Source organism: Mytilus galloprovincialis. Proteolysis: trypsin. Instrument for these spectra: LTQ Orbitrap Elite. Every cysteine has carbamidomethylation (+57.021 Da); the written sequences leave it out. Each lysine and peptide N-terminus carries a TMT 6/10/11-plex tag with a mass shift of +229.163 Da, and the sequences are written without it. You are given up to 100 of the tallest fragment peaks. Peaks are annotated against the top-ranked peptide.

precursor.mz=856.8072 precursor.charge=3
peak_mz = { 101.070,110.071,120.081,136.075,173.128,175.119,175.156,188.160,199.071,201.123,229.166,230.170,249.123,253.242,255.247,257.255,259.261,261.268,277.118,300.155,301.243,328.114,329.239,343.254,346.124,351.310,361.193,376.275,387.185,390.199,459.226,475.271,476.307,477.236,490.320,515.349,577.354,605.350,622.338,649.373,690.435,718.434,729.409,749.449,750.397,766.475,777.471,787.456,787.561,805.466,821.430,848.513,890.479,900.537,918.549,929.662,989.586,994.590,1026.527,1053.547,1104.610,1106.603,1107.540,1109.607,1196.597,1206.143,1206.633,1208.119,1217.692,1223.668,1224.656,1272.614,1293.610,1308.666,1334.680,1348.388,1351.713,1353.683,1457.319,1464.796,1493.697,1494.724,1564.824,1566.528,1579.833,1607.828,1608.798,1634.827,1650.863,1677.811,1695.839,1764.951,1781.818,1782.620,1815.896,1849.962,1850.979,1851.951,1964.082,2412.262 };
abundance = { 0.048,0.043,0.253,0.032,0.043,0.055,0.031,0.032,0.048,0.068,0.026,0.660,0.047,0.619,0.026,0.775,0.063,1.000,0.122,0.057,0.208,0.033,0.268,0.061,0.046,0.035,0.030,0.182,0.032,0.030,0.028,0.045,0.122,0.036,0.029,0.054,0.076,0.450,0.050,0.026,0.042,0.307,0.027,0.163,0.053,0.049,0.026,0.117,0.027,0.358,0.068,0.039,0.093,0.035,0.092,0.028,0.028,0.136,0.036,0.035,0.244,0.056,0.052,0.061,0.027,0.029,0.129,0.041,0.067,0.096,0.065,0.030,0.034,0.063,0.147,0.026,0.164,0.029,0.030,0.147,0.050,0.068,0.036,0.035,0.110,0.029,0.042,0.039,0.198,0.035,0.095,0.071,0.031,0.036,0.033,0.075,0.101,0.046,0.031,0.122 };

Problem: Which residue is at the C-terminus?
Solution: Lysine, i.e. K.

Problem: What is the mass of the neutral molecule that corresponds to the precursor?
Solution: 2567.400 Da, where the mass equals 3 times (m/z − 1.00728).

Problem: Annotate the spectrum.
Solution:
| m/z | ion |
|---|---|
| 376.275 | y(1) +K |
| 766.475 | y(4) +SFR |
| 994.590 | y(6) +EV |
| 1109.607 | y(7) +D |
| 1223.668 | y(8) +N |
| 1351.713 | y(9) +Q |
| 1464.796 | y(10) +L |
| 1579.833 | y(11) +D |
| 1650.863 | y(12) +A |
| 1850.979 | y(14) +SL |
| 1964.082 | y(15) +I |
| 329.239 | b(1) +V |
| 476.307 | b(2) +F |
| 605.350 | b(3) +E |
| 718.434 | b(4) +I |
| 805.466 | b(5) +S |
| 918.549 | b(6) +L |
| 989.586 | b(7) +A |
| 1104.610 | b(8) +D |
| 1217.692 | b(9) +L |
| 515.349 | y(2)-NH3 |
| 749.449 | y(4)-NH3 |
| 848.513 | y(5)-NH3 |
| 1206.633 | y(8)-NH3 |
| 1334.680 | y(9)-NH3 |
| 787.456 | b(5)-H2O |
| 900.537 | b(6)-H2O |
| 301.243 | a(1) |
| 577.354 | a(3) |
| 690.435 | a(4) |
| 777.471 | a(5) |
| 173.128 | internal-IS-CO |
| 201.123 | internal-IS |
| 249.123 | internal-FE-CO |
| 277.118 | internal-FE |
| 300.155 | internal-LAD |
| 387.185 | internal-SLAD |
| 390.199 | internal-FEI |
| 477.236 | internal-FEIS |
| 101.070 | imm(Q) |
| 120.081 | imm(F) |
| 230.170 | tag ion |

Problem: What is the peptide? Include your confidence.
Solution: VFEISLADLQNDEVSFRK - almost certain
Likely co-fragmented peptide: SGTFQAFEVFGQQLLHNEHYASDDVK, 4+, precursor 857.18. Ions: b(3) 475.271, b(4) 622.338, b(5) 750.397, b(6) 821.430, y(7) 1026.527